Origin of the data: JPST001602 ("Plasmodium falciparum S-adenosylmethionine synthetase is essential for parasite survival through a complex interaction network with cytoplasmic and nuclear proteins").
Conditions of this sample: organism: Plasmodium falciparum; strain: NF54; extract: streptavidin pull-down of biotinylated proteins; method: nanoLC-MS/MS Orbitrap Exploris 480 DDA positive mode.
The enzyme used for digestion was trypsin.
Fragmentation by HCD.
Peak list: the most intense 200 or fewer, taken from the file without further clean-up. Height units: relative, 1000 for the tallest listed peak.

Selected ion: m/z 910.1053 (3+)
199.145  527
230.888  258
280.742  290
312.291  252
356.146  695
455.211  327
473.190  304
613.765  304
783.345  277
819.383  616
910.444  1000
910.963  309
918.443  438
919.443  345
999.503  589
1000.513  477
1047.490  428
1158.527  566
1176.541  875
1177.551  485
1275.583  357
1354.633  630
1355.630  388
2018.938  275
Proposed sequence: VVEEEGEKVPEEVVEEVDEEVAEK
Certainty: probable, 90%
Competing matches: n/a
Mods: none
Monoisotopic mass: 2727.2862 Da
Share of listed intensity explained: 70%
Ions assigned: 1176.541: y10, 356.146: int. PEE, 1354.633: b12, 819.383: y7, 999.503: b9, 1158.527: y10-H2O, 199.145: b2, 1177.551: y10 iso1, 1000.513: b9 iso1, 918.443: y8, 1047.490: y9, 1355.630: b12 iso1, 1275.583: y11, 919.443: y8 iso1, 473.190: int. EEVD